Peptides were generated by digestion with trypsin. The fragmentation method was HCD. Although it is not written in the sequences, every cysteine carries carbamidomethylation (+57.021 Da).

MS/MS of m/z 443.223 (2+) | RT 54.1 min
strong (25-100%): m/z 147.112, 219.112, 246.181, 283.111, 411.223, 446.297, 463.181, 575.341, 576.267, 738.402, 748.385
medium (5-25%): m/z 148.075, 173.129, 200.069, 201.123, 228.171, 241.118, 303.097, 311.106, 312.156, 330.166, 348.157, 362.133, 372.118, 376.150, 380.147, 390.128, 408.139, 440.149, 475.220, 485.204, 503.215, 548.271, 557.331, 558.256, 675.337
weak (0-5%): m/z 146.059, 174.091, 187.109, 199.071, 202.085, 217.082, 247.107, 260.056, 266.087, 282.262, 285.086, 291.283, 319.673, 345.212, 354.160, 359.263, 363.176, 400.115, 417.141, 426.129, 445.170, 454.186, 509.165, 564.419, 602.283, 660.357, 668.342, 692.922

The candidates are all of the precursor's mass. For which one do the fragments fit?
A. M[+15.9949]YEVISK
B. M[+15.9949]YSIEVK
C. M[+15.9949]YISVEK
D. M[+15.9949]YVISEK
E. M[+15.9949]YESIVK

Which one? E, M[+15.9949]YESIVK.

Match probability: 0.99
Explained peaks:
147.11: y1
246.18: y2
359.26: y3
446.30: y4
575.34: y5
738.40: y6
311.11: b2
440.15: b3
228.17: y2-H2O
557.33: y5-H2O
247.11: b2-CH4SO
376.15: b3-CH4SO
463.18: b4-CH4SO
509.17: b4-H2O
576.27: b5-CH4SO
675.34: b6-CH4SO
283.11: a2
411.22: prec-CH4SO 2+
312.16: int. ESI-H2O
330.17: int. ESI
362.13: int. YES-H2O
380.15: int. YES